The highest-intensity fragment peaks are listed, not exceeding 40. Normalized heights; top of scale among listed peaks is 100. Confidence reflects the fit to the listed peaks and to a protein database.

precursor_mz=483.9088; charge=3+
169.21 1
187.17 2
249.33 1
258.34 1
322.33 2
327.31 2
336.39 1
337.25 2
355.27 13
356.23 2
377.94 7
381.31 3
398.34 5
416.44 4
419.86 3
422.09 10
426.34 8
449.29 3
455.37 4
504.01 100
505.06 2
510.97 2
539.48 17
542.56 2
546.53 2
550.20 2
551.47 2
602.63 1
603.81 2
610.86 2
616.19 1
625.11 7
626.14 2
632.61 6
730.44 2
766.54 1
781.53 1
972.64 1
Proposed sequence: EGWAPASYID(+57.02)KR (25%) / EGWAPASYIDK(+57.02)R (15%) / another sequence or form (60%)
These differ only in where the modification sits.
Precursor neutral mass: 1448.705 Da
Peaks accounted for under the best match:
* 504.01 = y8^2+
* 539.48 = y9^2+
* 355.27 = b3-H2O
* 422.09 = y10^3+
* 632.61 = y10^2+
* 455.37 = y7^2+
* 419.86 = y6^2+
* 356.23 = b3-H2O isotope

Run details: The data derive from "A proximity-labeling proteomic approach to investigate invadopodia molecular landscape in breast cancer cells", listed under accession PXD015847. Species sampled: Homo sapiens. Protease for the digest: trypsin. Measured on LTQ Orbitrap Velos. MS2 resolution: low (0.5 m/z tolerance).